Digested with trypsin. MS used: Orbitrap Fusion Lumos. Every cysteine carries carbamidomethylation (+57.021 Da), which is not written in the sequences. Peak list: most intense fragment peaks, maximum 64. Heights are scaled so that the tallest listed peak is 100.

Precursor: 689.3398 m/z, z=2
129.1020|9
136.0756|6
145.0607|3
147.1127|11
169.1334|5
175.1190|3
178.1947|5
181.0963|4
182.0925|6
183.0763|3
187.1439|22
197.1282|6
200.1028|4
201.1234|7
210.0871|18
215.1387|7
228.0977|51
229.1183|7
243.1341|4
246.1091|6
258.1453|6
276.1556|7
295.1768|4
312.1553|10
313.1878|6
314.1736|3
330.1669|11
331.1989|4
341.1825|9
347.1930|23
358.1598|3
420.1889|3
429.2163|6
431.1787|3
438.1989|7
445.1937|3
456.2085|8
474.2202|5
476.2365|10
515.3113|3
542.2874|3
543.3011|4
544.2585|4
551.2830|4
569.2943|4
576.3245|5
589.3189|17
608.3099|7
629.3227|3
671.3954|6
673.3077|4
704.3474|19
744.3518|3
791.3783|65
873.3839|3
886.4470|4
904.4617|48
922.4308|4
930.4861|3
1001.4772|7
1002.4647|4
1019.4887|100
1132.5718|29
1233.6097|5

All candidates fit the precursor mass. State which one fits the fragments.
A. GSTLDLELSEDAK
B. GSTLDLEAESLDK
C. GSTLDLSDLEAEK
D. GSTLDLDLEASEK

C, sequence GSTLDLSDLEAEK. Matching the b and y ions to the spectrum gives 9 for A, 9 for B, 14 for C and 10 for D.

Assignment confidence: 0.99
Peak assignments:
mz,ion
147.11,y1+
276.16,y2+
347.19,y3+
476.24,y4+
589.32,y5+
704.35,y6+
791.38,y7+
904.46,y8+
1019.49,y9+
1132.57,y10+
1233.61,y11+
145.06,b2+
246.11,b3+
474.22,b5+
129.10,y1-H2O+
258.15,y2-H2O+
330.17,y3-NH3+
886.45,y8-H2O+
1001.48,y9-H2O+
1002.46,y9-NH3+
608.31,y11-H2O++
228.10,b3-H2O+
341.18,b4-H2O+
456.21,b5-H2O+
569.29,b6-H2O+
187.14,int TL-CO
197.13,int TL-H2O
201.12,int LS
215.14,int TL
229.12,int LD
243.13,int LE
314.17,int LEA
358.16,int DLE
431.18,int DLSD
445.19,int SDLE